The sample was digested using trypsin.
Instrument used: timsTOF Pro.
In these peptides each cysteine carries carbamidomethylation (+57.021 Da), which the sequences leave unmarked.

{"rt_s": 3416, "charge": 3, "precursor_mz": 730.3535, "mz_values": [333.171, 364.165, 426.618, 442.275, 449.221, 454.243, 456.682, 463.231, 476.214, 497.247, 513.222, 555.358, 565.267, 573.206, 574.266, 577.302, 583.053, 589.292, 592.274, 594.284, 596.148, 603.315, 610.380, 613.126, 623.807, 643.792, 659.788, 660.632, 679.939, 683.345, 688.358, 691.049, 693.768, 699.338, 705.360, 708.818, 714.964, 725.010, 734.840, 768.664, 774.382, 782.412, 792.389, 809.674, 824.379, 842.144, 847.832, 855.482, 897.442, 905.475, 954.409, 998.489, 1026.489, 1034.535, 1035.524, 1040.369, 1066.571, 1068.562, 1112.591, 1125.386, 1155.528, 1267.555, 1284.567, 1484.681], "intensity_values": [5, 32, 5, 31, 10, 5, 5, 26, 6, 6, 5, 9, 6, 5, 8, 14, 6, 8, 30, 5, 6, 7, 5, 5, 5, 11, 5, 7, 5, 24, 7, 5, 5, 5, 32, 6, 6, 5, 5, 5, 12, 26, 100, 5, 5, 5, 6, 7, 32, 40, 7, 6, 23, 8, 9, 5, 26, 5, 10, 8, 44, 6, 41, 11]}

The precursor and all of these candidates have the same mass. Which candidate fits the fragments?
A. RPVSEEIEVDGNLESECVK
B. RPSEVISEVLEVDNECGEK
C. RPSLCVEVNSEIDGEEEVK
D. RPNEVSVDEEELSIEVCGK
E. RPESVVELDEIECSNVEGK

Candidate D. Ion matches (b and y): 0 for A, 1 for B, 0 for C, 16 for D and 1 for E.

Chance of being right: 99%
Labelled peaks:
  333.171 b6-H2O^2
  364.165 y3
  449.221 b8^2
  463.231 y4
  497.247 b4
  574.266 y5-H2O
  592.274 y5
  683.345 b6
  699.338 b12^2
  705.360 y6
  774.382 y7-H2O
  782.412 b7
  792.389 y7
  897.442 b8
  905.475 y8
  998.489 a9
  1026.489 b9
  1155.528 b10
  1267.555 b11-NH3
  1284.567 b11
  1484.681 b13